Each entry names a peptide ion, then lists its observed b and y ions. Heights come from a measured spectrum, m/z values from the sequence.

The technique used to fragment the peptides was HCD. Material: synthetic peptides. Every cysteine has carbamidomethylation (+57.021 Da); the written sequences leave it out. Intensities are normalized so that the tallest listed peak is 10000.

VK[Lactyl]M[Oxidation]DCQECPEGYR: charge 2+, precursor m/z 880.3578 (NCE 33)
175.119|2515 "y1"
300.192|6733 "b2"
338.182|898 "y2"
395.204|4751 "y3"
447.227|747 "b3"
455.690|89 "y7^2"
524.246|808 "y4"
562.254|829 "b4"
621.299|10000 "y5"
1313.489|2554 "y10"

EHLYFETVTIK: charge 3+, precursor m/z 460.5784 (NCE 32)
134.058|7 "b2^2"
147.113|1175 "y1"
230.660|36 "y4^2"
260.197|311 "y2"
267.109|801 "b2"
345.666|62 "b5^2"
361.245|810 "y3"
380.193|1110 "b3"
419.239|27 "y7^2"
460.313|10000 "y4"
543.256|502 "b4"
557.313|6 "y9^2"
561.361|758 "y5"
690.325|287 "b5"
690.403|260 "y6"
819.367|203 "b6"
837.472|38 "y7"
920.415|23 "b7"

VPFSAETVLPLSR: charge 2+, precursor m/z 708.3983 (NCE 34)
175.119|2286 "y1"
197.128|1567 "b2"
262.151|474 "y2"
344.197|420 "b3"
375.235|204 "y3"
472.288|10000 "y4"
785.488|7896 "y7"
985.568|984 "y9"

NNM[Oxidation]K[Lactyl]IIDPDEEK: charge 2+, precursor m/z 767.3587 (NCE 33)
147.113|1060 "y1"
229.093|1278 "b2"
276.155|1028 "y2"
376.129|2228 "b3"
405.198|751 "y3"
520.225|347 "y4"
576.245|1332 "b4"
617.278|10000 "y5"
653.316|359 "y10^2"
689.329|465 "b5"
732.305|2412 "y6"
845.389|2656 "y7"
958.473|2510 "y8"
1158.589|1387 "y9"
1258.562|305 "b10"

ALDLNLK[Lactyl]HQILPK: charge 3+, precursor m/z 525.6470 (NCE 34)
147.113|1743 "y1"
185.128|2571 "b2"
244.166|10000 "y2"
300.155|1410 "b3"
357.250|1749 "y3"
368.229|271 "y6^2"
468.287|446 "y7^2"
470.334|476 "y4"
524.829|502 "y8^2"
581.851|1246 "y9^2"
598.392|557 "y5"
638.393|970 "y10^2"
695.906|2085 "y11^2"
735.451|2544 "y6"
752.448|268 "y12^2"
935.567|1886 "y7"
1048.651|458 "y8"
1162.694|546 "y9"

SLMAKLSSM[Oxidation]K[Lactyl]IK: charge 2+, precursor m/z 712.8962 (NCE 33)
147.113|9673 "y1"
201.123|6455 "b2"
260.197|1083 "y2"
460.313|1667 "y3"
607.348|3857 "y4"
694.380|3748 "y5"
781.412|10000 "y6"
894.496|1655 "y7"

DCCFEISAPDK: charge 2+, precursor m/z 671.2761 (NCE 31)
147.113|1595 "y1"
262.140|1194 "y2"
276.065|3364 "b2"
359.193|10000 "y3"
430.230|3010 "y4"
436.096|1588 "b3"
517.262|4197 "y5"
583.164|59 "b4"
613.763|78 "y10^2"
630.346|2737 "y6"
712.207|586 "b5"
759.388|3994 "y7"
906.457|3083 "y8"
983.360|57 "b8"
1066.487|3591 "y9"

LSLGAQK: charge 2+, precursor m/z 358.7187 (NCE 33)
147.113|202 "y1"
201.123|812 "b2"
302.177|10 "y6^2"
314.207|239 "b3"
371.229|69 "b4"
403.230|12 "y4"
442.266|26 "b5"
603.346|10000 "y6"

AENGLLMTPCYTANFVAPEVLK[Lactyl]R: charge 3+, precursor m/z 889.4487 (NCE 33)
175.119|2054 "y1"
201.087|503 "b2"
315.130|378 "b3"
372.151|493 "b4"
375.235|386 "y2"
407.245|2598 "y6^2"
442.764|384 "y7^2"
485.235|939 "b5"
488.319|819 "y3"
587.388|1633 "y4"
598.320|698 "b6"
716.430|1226 "y5"
729.360|500 "b7"
813.483|10000 "y6"
830.408|675 "b8"
884.520|8374 "y7"
983.588|5137 "y8"
1130.657|1499 "y9"
1244.700|1450 "y10"
1315.737|688 "y11"
1416.785|487 "y12"
1579.848|219 "y13"

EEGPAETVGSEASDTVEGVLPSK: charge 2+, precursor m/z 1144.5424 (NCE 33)
147.113|2305 "y1"
234.145|2017 "y2"
259.092|1909 "b2"
331.198|10000 "y3"
444.282|6372 "y4"
484.204|991 "b5"
600.372|2406 "y6"
729.414|1152 "y7"
828.483|1907 "y8"
929.530|1511 "y9"
1131.589|1299 "y11"
1202.626|1951 "y12"
1331.669|2505 "y13"
1418.701|2433 "y14"
1475.722|4456 "y15"
1574.791|2632 "y16"

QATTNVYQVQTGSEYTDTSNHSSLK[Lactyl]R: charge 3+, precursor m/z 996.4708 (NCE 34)
175.119|8940 "y1"
200.103|5195 "b2"
301.151|3271 "b3"
375.235|2412 "y2"
400.225|2041 "y6^2"
488.319|1748 "y3"
516.241|1951 "b5"
551.286|1464 "y9^2"
575.351|3252 "y4"
659.323|3433 "y11^2"
662.383|10000 "y5"
778.373|7251 "b7"
799.442|6831 "y6"
877.403|5928 "y15^2"
913.485|3748 "y7"
927.927|4583 "y16^2"
991.956|2260 "y17^2"
1000.517|6753 "y8"
1041.490|2637 "y18^2"
1101.565|9424 "y9"
1187.051|2651 "y20^2"
1216.592|7642 "y10"
1317.639|9580 "y11"
1480.703|5791 "y12"
1753.799|6450 "y15"
1854.846|5391 "y16"

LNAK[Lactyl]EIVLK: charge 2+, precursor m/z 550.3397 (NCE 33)
147.113|3147 "y1"
228.134|5908 "b2"
260.197|3774 "y2"
299.171|1573 "b3"
359.265|2988 "y3"
401.258|436 "y6^2"
436.776|864 "y7^2"
472.349|2400 "y4"
493.798|505 "y8^2"
499.287|334 "b4"
601.392|4917 "y5"
628.330|1453 "b5"
741.414|472 "b6"
801.508|4968 "y6"
840.483|387 "b7"
872.545|10000 "y7"
986.588|5171 "y8"

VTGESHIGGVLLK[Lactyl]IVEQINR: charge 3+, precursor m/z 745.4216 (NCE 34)
175.119|1553 "y1"
201.123|682 "b2"
289.162|1659 "y2"
379.711|75 "y6^2"
402.246|1379 "y3"
419.706|130 "b9^2"
436.253|99 "y7^2"
469.241|265 "b10^2"
525.783|364 "b11^2"
530.305|2903 "y4"
536.311|115 "y8^2"
582.325|275 "b12^2"
611.278|1146 "b6"
659.347|5894 "y5"
682.383|757 "b13^2"
724.362|2183 "b7"
758.416|10000 "y6"
781.384|408 "b8"
788.459|101 "b15^2"
838.405|1741 "b9"
871.500|8906 "y7"
881.023|94 "y15^2"
937.474|4475 "b10"
1050.558|4653 "b11"
1071.616|3535 "y8"
1163.642|5024 "b12"
1184.700|1292 "y9"
1297.784|207 "y10"
1363.758|1847 "b13"
1476.842|344 "b14"
1510.895|291 "y13"
1623.979|112 "y14"